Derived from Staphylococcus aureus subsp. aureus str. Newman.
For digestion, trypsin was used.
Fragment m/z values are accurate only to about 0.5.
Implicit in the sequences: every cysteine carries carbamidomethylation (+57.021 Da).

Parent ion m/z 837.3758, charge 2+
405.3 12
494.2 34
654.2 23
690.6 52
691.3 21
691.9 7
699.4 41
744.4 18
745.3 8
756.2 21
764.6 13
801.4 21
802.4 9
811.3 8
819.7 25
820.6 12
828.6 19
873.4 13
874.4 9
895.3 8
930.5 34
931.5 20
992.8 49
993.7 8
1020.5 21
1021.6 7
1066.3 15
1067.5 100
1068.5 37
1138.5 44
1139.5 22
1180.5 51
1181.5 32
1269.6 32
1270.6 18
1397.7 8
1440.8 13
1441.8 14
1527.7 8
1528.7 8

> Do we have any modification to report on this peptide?
Modifications to report: none.

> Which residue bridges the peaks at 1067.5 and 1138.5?
With a residue mass of 71.0, alanine (A) matches the gap of 71.0.

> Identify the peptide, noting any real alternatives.
YLQMAHEFCPYSK
Probability: 99%
Other contenders: none in contention

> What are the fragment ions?
1067.5 → y8
1180.5 → b9
1138.5 → y9
699.4 → y11²⁺
1068.5 → y8 isotope
494.2 → y4
930.5 → y7
1181.5 → b9 isotope
1269.6 → y10
654.2 → y5
1139.5 → y9 isotope
801.4 → y6
1020.5 → b8
756.2 → y12²⁺
931.5 → y7 isotope
828.6 → precursor-H2O²⁺
1270.6 → y10 isotope
744.4 → b6
1441.8 → b11 isotope
764.6 → b12²⁺
1440.8 → b11
873.4 → b7
405.3 → b3
802.4 → y6 isotope
1397.7 → y11
745.3 → b6 isotope
1528.7 → b12 isotope
1527.7 → b12
1021.6 → b8 isotope

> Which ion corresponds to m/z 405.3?
The annotation at m/z 405.3 is b3, which stands for the first 3 residues (YLQ), charge 1+.

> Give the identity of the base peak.
m/z 1067.5 is due to y8, that is, the last 8 residues (HEFCPYSK), charge 1+.

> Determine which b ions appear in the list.
b3, b6, b7, b8, b9, b11 and b12.